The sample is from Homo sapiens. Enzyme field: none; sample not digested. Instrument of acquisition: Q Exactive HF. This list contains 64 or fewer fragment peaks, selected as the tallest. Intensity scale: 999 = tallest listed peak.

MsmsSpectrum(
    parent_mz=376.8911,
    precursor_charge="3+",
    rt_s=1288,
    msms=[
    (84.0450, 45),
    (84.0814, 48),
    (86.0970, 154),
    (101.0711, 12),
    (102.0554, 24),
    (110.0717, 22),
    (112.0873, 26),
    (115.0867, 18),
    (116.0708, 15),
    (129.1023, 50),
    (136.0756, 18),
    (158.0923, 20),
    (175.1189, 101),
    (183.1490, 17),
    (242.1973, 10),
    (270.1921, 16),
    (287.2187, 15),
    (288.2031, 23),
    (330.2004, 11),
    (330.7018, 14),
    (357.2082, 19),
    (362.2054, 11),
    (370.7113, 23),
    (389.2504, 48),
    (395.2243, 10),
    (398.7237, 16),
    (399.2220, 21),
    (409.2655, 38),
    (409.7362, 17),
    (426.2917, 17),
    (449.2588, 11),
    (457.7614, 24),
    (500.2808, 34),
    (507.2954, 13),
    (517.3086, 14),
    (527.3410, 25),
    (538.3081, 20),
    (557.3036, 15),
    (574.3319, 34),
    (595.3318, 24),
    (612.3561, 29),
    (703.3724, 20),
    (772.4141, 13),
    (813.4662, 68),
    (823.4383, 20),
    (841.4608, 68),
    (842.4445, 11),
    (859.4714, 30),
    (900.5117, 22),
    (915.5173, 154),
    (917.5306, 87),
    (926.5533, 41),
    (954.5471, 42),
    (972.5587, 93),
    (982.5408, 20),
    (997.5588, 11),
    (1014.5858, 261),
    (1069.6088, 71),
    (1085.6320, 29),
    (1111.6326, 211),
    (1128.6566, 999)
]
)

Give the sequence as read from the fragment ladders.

The precursor, m/z 376.8911 with charge state 3+, has neutral mass 1127.651 Da.

The y-ion series, read from the C-terminus, with a start of 19.018 (water plus a proton):
y1 175.1189: +156.1011 = R
y2 288.2031: +113.0842 = L/I
y3 389.2504: +101.0473 = T
y4 517.3086: +128.0582 = Q
y5 574.3319: +57.0233 = G
y6 703.3724: +129.0405 = E
y7 859.4714: +156.0990 = R
y8 972.5587: +113.0873 = L/I
Difference between MH+ and the last y ion: 156.10 = R

The b series is read from the N-terminus and starts from a proton (1.007):
b2 270.1921: +269.1848 = maybe L/I + R; order not shown
b3 426.2917: +156.0996 = R
b ion 612.3561: +186.0644 = maybe W, or A + D, or E + G; order not shown
b ion 841.4608: +229.1047 = maybe Q + T; order not shown
b ion 954.5471: +113.0863 = L/I
Spacing between the final b ion and MH+ minus water: 156.10 = R

The spectrum is assigned to RLREGQTLR, calculated mass 1127.652 Da. These steps cannot tell L from I.

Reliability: 99%
Annotated peaks: precursor+ (1128.6566) | Imm-L/I (86.0970) | y1+ (175.1189) | y8+ (972.5587) | a7+ (813.4662) | b7+ (841.4608) | y3+ (389.2504) | Imm-E-H2O (84.0450) | b8+ (954.5471) | a8+ (926.5533) | b3-NH3+ (409.2655) | y4-NH3+ (500.2808) | y5+ (574.3319) | y7+ (859.4714) | b5+ (612.3561) | Imm-R-NH3 (112.0873) | Imm-E (102.0554) | b5-NH3+ (595.3318) | y2+ (288.2031) | b6++ (370.7113) | b4-NH3+ (538.3081) | y1-NH3+ (158.0923) | y6+ (703.3724) | b3+ (426.2917) | b2+ (270.1921) | y5-NH3+ (557.3036) | y4+ (517.3086) | Imm-Q (101.0711) | y7-NH3+ (842.4445) | a2+ (242.1973)